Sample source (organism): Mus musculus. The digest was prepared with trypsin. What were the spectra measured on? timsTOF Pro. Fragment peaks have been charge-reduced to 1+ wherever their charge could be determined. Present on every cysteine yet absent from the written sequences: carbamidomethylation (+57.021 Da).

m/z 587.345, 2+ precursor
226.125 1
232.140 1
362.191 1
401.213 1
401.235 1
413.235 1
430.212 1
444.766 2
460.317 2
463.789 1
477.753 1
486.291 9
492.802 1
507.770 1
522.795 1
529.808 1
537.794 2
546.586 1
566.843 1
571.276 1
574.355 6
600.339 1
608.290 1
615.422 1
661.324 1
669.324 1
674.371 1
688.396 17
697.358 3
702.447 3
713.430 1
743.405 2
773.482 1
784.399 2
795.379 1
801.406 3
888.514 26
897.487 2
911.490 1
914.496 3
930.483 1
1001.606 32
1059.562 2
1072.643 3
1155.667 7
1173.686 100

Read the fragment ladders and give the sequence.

The precursor, m/z 587.345 with charge state 2+, has neutral mass 1172.675 Da.

y fragments, read from the C-terminus, starting with one water and one proton (19.018):
y? 460.317: +441.299 = a gap, left open
y? 574.355: +114.038 = N
y? 688.396: +114.041 = N
y? 888.514: +200.118 = possibly L/I + S, or T + V
y? 1001.606: +113.092 = L/I
y? 1072.643: +71.037 = A
How far from the last y ion to MH+? 101.04 = T

b ions, from the N-terminus, starting at a proton (1.007):
b? 486.291: +485.284 = a gap, left open
b? 600.339: +114.048 = N
b? 801.406: +201.067 = possibly N + S
b? 914.496: +113.090 = L/I
(MH+ - H2O) less the final b ion: 241.18 = possibly K + L/I

The complement of y 460.317 lies 87.03 from b 801.406: S

That gives TAL<200.118>NNSL<241.18>; these steps do not settle the rest. Mass does not tell L from I, so L stands for either.

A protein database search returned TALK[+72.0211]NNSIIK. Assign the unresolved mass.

K[+72.0211] accounts for the 200.118 gap (calc. 200.116).
IK accounts for the 241.18 gap (calc. 241.179).
Its calculated mass is 1172.676 Da, and the precursor gives 1172.675.

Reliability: 0.90
Fragment annotation: b7++ at 401.213, y7++ at 444.766, y4+ at 460.317, b4+ at 486.291, y5+ at 574.355, b5+ at 600.339, y6+ at 688.396, b6-NH3+ at 697.358, b7+ at 801.406, y7+ at 888.514, b8+ at 914.496, y8+ at 1001.606, y9+ at 1072.643, p+ at 1173.686